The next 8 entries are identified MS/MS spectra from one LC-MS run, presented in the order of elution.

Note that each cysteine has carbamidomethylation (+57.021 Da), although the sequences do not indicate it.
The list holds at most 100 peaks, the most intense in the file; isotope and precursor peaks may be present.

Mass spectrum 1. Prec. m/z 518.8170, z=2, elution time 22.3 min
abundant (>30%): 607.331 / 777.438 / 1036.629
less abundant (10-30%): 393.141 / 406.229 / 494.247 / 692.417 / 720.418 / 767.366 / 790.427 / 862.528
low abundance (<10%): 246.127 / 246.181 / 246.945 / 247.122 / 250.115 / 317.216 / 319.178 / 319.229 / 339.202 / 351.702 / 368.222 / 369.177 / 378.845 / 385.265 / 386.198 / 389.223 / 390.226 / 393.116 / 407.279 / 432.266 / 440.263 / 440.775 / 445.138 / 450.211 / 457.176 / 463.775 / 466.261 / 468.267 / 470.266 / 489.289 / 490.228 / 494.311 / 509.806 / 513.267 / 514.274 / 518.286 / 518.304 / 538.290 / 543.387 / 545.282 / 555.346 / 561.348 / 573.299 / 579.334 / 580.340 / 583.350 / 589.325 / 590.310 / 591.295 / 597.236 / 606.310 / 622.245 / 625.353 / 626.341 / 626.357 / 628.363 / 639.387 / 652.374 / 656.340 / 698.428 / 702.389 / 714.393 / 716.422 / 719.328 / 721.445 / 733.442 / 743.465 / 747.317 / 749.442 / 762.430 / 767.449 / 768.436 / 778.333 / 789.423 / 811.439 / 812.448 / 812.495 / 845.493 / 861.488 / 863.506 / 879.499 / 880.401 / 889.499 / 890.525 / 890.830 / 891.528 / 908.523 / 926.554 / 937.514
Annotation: 1036.63: p; 777.44: b7; 607.33: b5; 720.42: b6; 692.42: a6; 494.25: b4; 862.53: a8; 890.53: b8; 579.33: a5; 317.22: y3; 891.53: b8 isotope; 749.44: a7; 389.22: b7 2+; 743.47: y7; 351.70: b6-H2O 2+; 590.31: b5-NH3; 863.51: y8-NH3; 509.81: p-H2O 2+; 589.33: b5-H2O; 543.39: y5
Shortlist:
1. RHAELIGLK, probability 98%
Formula: C46H81N15O12 | Explained intensity: 48% | Bonds covered: 6 of 8

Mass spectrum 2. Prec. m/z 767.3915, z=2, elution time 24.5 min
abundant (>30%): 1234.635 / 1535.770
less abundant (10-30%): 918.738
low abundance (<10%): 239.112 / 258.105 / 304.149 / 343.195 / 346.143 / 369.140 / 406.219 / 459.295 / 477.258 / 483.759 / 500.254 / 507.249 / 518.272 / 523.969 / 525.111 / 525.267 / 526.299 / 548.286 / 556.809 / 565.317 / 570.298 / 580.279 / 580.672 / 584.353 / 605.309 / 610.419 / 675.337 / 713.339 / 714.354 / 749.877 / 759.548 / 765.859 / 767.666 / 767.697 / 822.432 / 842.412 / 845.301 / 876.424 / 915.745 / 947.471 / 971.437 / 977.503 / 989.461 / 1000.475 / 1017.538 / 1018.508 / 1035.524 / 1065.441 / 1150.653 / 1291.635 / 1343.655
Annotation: 1234.64: y11; 548.29: y4-NH3; 876.42: y7-NH3; 822.43: y6; 518.27: y9 2+; 477.26: y3-NH3; 675.34: y12 2+; 1018.51: y9-NH3; 570.30: b6; 1035.52: y9; 565.32: y4; 1017.54: y9-H2O; 947.47: y8-NH3
Shortlist:
1. ALDAQAAAQEAYRR, probability 90%
Formula: C64H104N22O22 | Explained intensity: 28% | Bonds covered: 6 of 13

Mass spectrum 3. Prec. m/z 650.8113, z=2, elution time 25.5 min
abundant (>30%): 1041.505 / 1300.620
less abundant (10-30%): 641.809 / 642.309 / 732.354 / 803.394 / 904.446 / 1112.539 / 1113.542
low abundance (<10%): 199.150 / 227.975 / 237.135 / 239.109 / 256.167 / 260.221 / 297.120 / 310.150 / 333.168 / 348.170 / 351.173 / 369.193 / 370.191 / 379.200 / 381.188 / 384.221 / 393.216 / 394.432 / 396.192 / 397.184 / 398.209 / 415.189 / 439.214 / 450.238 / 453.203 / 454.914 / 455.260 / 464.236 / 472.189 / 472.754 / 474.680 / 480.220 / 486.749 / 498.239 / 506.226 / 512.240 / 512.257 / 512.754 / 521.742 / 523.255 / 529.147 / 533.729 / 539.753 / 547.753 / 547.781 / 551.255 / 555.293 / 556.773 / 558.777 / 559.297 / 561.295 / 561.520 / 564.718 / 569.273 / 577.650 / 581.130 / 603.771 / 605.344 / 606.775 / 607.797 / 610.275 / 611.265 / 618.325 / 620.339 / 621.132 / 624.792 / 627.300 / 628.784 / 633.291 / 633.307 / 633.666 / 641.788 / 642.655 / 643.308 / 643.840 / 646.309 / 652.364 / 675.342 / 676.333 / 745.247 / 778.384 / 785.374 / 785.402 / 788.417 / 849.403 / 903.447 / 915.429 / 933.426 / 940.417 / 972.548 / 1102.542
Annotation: 1300.62: p; 1041.51: y8; 803.39: y6; 904.45: y7; 1112.54: y9; 641.81: p-H2O 2+; 1113.54: y9 isotope; 732.35: y5; 642.31: p-H2O 2+ isotope; 498.24: b5; 397.18: b4; 556.77: y9 2+; 512.75: y8-H2O 2+ isotope; 512.26: y8-H2O 2+; 940.42: b9; 675.34: y4; 310.15: int(TAH); 551.26: b6-H2O; 569.27: b6; 480.22: b5-H2O; 381.19: int(AHTA)
Shortlist:
1. STAHTAGWQWR, probability 99%
Formula: C58H81N19O16 | Explained intensity: 56% | Bonds covered: 7 of 10

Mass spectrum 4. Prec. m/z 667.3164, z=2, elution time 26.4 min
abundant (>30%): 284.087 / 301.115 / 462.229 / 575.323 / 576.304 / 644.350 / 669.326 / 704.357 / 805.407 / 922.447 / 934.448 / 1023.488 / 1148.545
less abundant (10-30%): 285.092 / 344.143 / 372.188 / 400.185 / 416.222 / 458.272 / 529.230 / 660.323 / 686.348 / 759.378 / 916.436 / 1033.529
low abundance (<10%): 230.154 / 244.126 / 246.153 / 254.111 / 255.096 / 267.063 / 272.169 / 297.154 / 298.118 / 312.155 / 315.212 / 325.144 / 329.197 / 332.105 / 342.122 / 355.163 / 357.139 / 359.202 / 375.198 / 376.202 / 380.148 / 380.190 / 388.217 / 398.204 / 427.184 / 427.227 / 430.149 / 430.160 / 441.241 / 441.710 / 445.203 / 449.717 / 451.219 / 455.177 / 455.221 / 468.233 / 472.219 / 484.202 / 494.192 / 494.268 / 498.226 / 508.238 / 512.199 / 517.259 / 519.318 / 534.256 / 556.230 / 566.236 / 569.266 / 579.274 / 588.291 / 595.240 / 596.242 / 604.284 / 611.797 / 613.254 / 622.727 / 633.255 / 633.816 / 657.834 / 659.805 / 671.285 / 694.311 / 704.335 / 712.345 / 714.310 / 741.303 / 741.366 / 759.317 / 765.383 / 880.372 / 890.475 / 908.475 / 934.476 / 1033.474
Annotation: 934.45: y8; 805.41: y7; 301.12: b3; 1148.55: y10; 462.23: y4; 704.36: y6; 284.09: b3-NH3; 575.32: y5; 916.44: y8-H2O; 1033.53: y9; 372.19: a4; 400.19: b4; 529.23: b5; 686.35: y6-H2O; 246.15: y2; 517.26: y9 2+; 613.25: b6-NH3; 512.20: b5-NH3; 375.20: y3; 445.20: y4-NH3; 741.30: b7-H2O; 759.32: b7
Shortlist:
1. GQDVETELSEAR, probability 99%
Formula: C53H88N16O24 | Explained intensity: 46% | Bonds covered: 9 of 11

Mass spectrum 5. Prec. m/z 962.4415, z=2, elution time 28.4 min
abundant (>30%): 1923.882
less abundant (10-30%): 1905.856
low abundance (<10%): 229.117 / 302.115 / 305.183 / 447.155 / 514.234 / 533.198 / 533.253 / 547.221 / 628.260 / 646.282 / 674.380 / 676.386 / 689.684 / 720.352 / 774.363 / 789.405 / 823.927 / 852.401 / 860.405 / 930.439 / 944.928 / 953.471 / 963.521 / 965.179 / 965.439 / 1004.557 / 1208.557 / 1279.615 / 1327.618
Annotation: 1923.88: p; 646.28: b6; 674.38: y5; 547.22: b5; 930.44: p-CH4SO 2+; 789.41: y6
Shortlist:
1. EMSAQVLDNM[+15.9949]DIEKER, probability 90%
Formula: C77H130N22O31S2 | Explained intensity: 57% | Bonds covered: 4 of 15

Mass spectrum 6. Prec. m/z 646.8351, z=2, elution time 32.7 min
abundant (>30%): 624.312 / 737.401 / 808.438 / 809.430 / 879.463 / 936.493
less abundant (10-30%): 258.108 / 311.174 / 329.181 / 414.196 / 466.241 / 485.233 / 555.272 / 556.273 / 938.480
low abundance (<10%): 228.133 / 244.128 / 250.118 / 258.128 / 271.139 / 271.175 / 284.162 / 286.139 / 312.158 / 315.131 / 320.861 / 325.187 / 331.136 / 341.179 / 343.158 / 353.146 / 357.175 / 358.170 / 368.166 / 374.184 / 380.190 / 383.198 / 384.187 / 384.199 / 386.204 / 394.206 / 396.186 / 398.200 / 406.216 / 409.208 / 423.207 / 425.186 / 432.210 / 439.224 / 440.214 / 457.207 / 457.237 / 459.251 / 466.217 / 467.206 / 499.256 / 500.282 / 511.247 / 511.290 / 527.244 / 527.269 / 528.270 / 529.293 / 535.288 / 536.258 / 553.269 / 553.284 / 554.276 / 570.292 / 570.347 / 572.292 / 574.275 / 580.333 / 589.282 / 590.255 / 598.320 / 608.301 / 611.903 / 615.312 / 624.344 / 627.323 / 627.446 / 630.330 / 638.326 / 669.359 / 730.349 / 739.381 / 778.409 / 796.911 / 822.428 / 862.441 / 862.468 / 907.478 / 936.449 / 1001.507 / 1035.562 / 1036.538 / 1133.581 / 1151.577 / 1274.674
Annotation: 936.49: y10; 624.31: y6; 737.40: y7; 808.44: y8; 809.43: b10-H2O; 879.46: y9; 258.11: b3; 466.24: y4; 414.20: b5; 329.18: a4; 485.23: b6; 228.13: int(VGA); 553.27: y5; 669.36: b8; 638.33: p-NH3 2+; 1035.56: y11; 286.14: int(ADV); 386.20: a5; 357.18: b4; 396.19: b5-H2O; 862.44: y9-NH3; 1133.58: y12-NH3
Shortlist:
1. AADVGAAIASGSFR, probability 99%
Formula: C55H89N17O19 | Explained intensity: 56% | Bonds covered: 8 of 13

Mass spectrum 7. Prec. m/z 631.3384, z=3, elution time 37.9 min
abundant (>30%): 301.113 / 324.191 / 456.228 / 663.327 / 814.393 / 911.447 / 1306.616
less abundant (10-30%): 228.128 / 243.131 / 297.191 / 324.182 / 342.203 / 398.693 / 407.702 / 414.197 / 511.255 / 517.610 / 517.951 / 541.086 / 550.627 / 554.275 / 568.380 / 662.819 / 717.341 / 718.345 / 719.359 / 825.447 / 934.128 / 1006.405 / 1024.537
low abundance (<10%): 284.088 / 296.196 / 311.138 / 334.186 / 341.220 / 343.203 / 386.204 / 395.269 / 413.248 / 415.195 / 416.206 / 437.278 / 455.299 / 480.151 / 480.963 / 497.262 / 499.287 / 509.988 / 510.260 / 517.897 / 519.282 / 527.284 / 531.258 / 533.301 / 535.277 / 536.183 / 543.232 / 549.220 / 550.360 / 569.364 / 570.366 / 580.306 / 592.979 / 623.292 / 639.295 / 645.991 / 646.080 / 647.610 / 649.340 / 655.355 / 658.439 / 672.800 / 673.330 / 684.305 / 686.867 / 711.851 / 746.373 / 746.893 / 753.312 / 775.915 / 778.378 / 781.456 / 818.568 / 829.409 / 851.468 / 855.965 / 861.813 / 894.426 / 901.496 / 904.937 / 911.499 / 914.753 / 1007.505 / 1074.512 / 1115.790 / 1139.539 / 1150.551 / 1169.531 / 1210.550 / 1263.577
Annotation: 456.23: y8 2+; 814.39: y7; 1306.62: y12-H2O; 911.45: y8; 301.11: int(NAD); 324.19: b3-H2O; 517.61: y14 3+; 407.70: y7 2+; 719.36: y13 2+; 717.34: y6; 342.20: b3; 243.13: b2; 662.82: y12 2+; 568.38: b5; 718.35: y6 isotope; 554.28: y5; 414.20: int(INAD); 1024.54: y9; 825.45: y15 2+; 550.63: y15 3+; 550.36: b5-H2O; 415.20: int(PPYG); 1007.51: y9-NH3; 623.29: int(PPYGHA); 497.26: y4; 775.92: y14 2+; 894.43: y8-NH3; 1139.54: y10; 437.28: b4-H2O; 343.20: b3 isotope; 341.22: int(LIN); 851.47: b8-NH3
Shortlist:
1. EIVLINADIPPYGHANR, probability 99%
Formula: C85H134N24O25 | Explained intensity: 53% | Bonds covered: 11 of 16

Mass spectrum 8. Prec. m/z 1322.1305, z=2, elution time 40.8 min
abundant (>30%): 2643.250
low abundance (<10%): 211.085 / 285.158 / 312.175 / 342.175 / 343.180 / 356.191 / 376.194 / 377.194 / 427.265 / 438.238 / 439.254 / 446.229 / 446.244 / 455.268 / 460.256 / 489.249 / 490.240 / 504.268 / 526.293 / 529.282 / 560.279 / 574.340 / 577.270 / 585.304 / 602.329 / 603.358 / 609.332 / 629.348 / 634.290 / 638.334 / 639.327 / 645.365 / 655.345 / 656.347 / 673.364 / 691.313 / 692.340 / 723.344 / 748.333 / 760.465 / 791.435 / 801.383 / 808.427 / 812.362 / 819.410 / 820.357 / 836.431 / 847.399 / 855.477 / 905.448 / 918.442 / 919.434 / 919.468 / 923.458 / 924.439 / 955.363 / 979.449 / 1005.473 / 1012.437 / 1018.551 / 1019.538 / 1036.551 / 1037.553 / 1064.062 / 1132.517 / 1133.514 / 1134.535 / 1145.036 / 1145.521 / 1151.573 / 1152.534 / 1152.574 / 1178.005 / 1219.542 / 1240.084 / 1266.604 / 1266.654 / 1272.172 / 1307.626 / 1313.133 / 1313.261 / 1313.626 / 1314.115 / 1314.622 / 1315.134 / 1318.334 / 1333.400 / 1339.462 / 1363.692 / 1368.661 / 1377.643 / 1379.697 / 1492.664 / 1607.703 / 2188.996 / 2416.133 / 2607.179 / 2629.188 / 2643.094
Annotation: 2643.25: p; 748.33: y8; 836.43: b8; 1266.60: b12; 1377.64: y14; 673.36: b7; 847.40: y9; 1005.47: y11; 918.44: y10; 1313.63: p-H2O 2+ isotope; 602.33: b6; 1151.57: b11; 923.46: b9; 585.30: b6-NH3; 691.31: y7; 2416.13: y24; 1313.13: p-H2O 2+; 655.35: b7-H2O; 1152.57: b11 isotope; 455.27: b5; 634.29: y6; 577.27: y5; 2189.00: y21; 656.35: b7-H2O isotope; 1036.55: b10; 1037.55: b10 isotope; 376.19: y3; 819.41: b8-NH3; 1152.53: y12; 1018.55: b10-H2O; 285.16: b3; 1607.70: y16; 356.19: b4; 1492.66: y15; 490.24: y4; 905.45: b9-H2O; 427.27: a5; 438.24: b5-NH3; 1134.54: b11-NH3
Shortlist:
1. LNGAVFAYSIDDPQFSAVGGGSNSNR, probability 90%
Formula: C114H171N33O40 | Explained intensity: 88% | Bonds covered: 21 of 25

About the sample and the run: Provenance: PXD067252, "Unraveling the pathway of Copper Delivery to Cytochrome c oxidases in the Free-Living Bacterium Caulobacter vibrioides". Taxonomy: Caulobacter vibrioides NA1000. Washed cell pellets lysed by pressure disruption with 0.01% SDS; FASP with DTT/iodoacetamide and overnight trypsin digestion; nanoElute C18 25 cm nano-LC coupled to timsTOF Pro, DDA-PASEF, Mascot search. Experimental condition: strain: NA1000; material: whole cells. Cleaved with trypsin. Spectrometer: timsTOF Pro.